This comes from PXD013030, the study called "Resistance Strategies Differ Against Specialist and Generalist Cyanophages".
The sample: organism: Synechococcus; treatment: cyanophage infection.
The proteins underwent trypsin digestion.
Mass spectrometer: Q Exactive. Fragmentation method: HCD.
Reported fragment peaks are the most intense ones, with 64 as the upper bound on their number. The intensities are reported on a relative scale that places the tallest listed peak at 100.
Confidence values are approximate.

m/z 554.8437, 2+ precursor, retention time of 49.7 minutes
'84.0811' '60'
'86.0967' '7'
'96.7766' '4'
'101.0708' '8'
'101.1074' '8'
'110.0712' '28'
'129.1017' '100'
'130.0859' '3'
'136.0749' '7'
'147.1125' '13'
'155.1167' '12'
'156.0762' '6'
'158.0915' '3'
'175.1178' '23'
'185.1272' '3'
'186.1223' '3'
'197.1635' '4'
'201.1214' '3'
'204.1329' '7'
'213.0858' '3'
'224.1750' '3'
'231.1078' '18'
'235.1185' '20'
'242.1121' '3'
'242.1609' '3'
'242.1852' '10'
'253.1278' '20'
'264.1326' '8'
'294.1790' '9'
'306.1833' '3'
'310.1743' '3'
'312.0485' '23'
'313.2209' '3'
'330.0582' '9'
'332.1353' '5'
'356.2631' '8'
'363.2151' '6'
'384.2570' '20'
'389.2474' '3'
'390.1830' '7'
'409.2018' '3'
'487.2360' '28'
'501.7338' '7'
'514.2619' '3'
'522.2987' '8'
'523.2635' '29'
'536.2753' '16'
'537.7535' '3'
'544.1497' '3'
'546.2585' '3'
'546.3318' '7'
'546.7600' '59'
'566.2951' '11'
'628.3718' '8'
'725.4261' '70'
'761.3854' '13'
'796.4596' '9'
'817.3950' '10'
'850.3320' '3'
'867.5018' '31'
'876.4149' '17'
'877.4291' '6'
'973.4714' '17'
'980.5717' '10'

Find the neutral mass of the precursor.
1107.673 Da, the result of (m/z minus 1.00728) times 2.

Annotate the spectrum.
129.1017 [y1-H2O], 725.4261 [y7], 84.0811 [Imm-K-NH3], 867.5018 [y9], 384.2570 [b4], 147.1125 [y1], 242.1852 [b2], 980.5717 [y10], 796.4596 [y8], 356.2631 [a4], 101.1074 [a1], 628.3718 [y6], 522.2987 [int(PPAAK[+57.0215])], 86.0967 [Imm-L/I], 204.1329 [y2], 546.3318 [prec-NH3(2+)], 363.2151 [y7(2+)], 313.2209 [b3], 389.2474 [y3], 224.1750 [b2-H2O], 186.1223 [y2-H2O], 130.0859 [y1-NH3]

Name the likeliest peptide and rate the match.
1) KLAAPPAAK[+57.0215]GK [90%]

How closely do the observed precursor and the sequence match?
The calculated m/z is 554.8455, so the error is -3.2 ppm.

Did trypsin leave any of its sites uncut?
1, on the C-terminal side of K1.

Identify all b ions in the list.
b2, b3 and b4.

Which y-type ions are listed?
y1, y2, y3, y6, y7, y8, y9 and y10.